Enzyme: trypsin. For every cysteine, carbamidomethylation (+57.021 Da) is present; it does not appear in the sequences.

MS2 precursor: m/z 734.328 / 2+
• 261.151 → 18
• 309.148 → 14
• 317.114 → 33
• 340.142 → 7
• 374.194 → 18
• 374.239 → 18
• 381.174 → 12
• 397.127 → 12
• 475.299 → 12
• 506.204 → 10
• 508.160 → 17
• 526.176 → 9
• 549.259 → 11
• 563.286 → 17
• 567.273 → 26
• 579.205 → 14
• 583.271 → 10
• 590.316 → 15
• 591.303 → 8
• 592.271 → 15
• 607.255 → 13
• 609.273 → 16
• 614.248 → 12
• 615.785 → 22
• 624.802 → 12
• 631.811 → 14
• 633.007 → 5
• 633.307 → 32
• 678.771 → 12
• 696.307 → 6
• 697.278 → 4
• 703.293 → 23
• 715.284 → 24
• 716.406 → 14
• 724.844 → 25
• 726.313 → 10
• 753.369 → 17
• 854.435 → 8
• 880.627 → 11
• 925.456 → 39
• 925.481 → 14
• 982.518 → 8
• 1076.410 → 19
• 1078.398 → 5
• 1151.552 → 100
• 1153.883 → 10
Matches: {"SDNPEATYDTLNK": "99%"}
Modified residues: none | Backbone bonds with an ion: 8 of 12 | Precursor neutral mass: 1466.641 Da | Residues the ladder does not order: S1-D2, P4-E5, D9-T10, N12-K13
Fragment matches: 261.151 is y2, 317.114 is b3, 374.239 is y3, 526.176 is b5-NH3, 567.273 is y10-H2O++, 590.316 is y5, 614.248 is b6, 624.802 is y11-NH3++, 633.307 is y11++, 697.278 is b7-H2O, 715.284 is b7, 753.369 is y6, 854.435 is y7, 925.456 is y8, 1076.410 is b10-H2O, 1151.552 is y10